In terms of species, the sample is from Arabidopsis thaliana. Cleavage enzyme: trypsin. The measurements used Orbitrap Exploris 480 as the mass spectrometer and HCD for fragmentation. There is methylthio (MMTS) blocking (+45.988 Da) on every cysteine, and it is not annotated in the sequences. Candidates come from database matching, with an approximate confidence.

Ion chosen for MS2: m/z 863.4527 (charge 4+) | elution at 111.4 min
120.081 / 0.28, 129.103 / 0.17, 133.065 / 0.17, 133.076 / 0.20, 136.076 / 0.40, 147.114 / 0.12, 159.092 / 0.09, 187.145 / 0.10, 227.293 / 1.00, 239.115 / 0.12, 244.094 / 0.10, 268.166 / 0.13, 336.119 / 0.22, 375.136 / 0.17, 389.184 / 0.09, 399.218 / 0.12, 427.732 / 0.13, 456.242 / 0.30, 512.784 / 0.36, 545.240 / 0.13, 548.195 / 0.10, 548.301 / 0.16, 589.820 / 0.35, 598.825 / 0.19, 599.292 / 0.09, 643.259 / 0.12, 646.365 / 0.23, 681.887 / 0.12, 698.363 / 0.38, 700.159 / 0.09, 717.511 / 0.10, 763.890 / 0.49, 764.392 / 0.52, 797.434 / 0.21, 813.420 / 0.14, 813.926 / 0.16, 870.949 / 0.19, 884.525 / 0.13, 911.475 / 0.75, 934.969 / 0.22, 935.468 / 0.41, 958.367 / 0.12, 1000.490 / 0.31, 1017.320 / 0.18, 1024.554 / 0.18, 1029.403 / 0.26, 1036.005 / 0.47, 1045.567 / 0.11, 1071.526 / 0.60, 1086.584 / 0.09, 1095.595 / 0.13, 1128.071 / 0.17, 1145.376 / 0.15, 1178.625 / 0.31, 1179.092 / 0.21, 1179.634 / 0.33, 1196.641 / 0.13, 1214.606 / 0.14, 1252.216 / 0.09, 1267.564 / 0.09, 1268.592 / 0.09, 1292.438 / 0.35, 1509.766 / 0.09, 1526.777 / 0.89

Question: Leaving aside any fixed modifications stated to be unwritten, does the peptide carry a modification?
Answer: No, there is none to report.

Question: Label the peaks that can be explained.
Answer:
| m/z | ion |
|---|---|
| 147.114 | y(1) |
| 884.525 | y(7) |
| 1086.584 | y(9) |
| 1526.777 | y(13) |
| 763.890 | y(13)²⁺ |
| 813.420 | y(14)²⁺ |
| 934.969 | y(16)²⁺ |
| 1000.490 | y(17)²⁺ |
| 1036.005 | y(18)²⁺ |
| 1071.526 | y(19)²⁺ |
| 1128.071 | y(20)²⁺ |
| 239.115 | b(2) |
| 599.292 | b(6) |
| 698.363 | b(7) |
| 797.434 | b(8) |
| 399.218 | b(8)²⁺ |
| 427.732 | b(9)²⁺ |
| 911.475 | b(10) |
| 456.242 | b(10)²⁺ |
| 1024.554 | b(11) |
| 512.784 | b(11)²⁺ |
| 1095.595 | b(12) |
| 548.301 | b(12)²⁺ |
| 1196.641 | b(13) |
| 598.825 | b(13)²⁺ |
| 129.103 | y(1)-H2O |
| 1509.766 | y(13)-NH3 |
| 1178.625 | b(13)-H2O |
| 589.820 | b(13)-H2O²⁺ |
| 646.365 | b(14)-H2O²⁺ |
| 681.887 | b(15)-H2O²⁺ |
| 244.094 | int(EN) |
| 375.136 | int(MEN) |
| 643.259 | int(PVDESD) |
| 120.081 | imm F |
| 764.392 | y(13)²⁺ M+1 |
| 813.926 | y(14)²⁺ M+1 |
| 935.468 | y(16)²⁺ M+1 |
| 1179.634 | b(13)-H2O M+1 |

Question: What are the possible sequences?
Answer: HTVFGGVVGGLATLAAMENVPVDESDRPLEEIK
P(correct): 90%
Competing matches: none

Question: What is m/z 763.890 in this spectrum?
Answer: The peak at m/z 763.890 belongs to y(13)²⁺, i.e. the last 13 residues (PVDESDRPLEEIK), charge 2+.